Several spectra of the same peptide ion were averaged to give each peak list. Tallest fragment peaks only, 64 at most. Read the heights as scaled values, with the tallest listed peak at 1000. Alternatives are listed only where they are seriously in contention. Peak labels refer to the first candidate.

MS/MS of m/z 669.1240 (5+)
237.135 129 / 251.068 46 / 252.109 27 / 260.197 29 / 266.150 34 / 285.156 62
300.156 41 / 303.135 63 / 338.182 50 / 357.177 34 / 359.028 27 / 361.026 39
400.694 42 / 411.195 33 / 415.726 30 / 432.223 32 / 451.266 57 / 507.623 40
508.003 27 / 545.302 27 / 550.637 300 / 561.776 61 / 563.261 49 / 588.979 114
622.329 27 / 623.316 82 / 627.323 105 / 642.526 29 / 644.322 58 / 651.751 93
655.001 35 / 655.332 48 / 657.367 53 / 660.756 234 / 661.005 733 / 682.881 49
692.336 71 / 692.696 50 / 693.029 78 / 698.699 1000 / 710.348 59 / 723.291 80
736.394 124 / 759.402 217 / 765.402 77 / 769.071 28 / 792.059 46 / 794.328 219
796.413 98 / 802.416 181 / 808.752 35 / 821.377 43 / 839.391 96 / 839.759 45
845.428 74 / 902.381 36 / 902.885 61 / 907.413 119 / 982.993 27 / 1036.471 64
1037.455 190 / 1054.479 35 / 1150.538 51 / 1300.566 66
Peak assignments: 657.367 y6; 682.881 y12^2; 507.623 y13^3 +R; 550.637 y14^3 +E; 588.979 y15^3 +D; 627.323 y16^3 +D; 661.005 y17^3 +T; 698.699 y18^3 +I; 736.394 y19^3 +I; 792.059 y20^3 +S[Phospho]; 237.135 b2 +HV; 338.182 b3 +T; 451.266 b4 +L; 623.316 b6 +N[Deamidated]G; 710.348 b7 +S; 839.391 b8 +E; 692.336 b7-18; 821.377 b8-18; 411.195 b8-18^2; 1037.455 b10-98; 1150.538 b11-98
Top candidate: HVTLN[Deamidated]GSEES[Phospho]IITDDERPFVAHRPSAVQR 0.65; or HVTLN[Deamidated]GSEESIIT[Phospho]DDERPFVAHRPSAVQR 0.30

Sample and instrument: The specimen is from Escherichia coli. MS2 fragmentation method: HCD.